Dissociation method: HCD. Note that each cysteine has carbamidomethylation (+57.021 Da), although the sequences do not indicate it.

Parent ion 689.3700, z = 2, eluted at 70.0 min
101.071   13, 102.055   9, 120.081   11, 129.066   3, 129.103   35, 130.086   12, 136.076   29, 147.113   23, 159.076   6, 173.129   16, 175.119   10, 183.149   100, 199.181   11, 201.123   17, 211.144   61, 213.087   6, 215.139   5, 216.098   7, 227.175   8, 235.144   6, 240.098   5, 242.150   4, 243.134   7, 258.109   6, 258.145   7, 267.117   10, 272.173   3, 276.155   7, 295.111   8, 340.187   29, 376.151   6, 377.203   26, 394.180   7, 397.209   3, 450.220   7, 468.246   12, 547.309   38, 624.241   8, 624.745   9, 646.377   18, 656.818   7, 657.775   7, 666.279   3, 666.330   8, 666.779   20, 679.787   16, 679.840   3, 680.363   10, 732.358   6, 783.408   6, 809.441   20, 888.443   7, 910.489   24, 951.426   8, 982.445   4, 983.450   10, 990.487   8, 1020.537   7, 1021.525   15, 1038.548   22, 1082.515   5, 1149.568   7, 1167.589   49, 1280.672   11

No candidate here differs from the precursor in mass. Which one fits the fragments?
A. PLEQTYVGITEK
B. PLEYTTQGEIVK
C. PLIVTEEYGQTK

Candidate A, PLEQTYVGITEK.

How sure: almost certain
Peak identities: {"y1": 147.11, "y2": 276.16, "y3": 377.20, "y5": 547.31, "y6": 646.38, "y7": 809.44, "y8": 910.49, "y9": 1038.55, "y10": 1167.59, "y11": 1280.67, "b2": 211.14, "b3": 340.19, "b4": 468.25, "b6": 732.36, "b8": 888.44, "y1-H2O": 129.10, "y1-NH3": 130.09, "y2-H2O": 258.15, "y9-H2O": 1020.54, "y9-NH3": 1021.53, "a2": 183.15, "parent-H2O^2": 680.36, "internal-IT": 215.14, "internal-EQ-H2O": 240.10, "internal-LE": 243.13, "internal-EQ": 258.11, "imm. Q": 101.07, "imm. E": 102.06, "imm. Y": 136.08}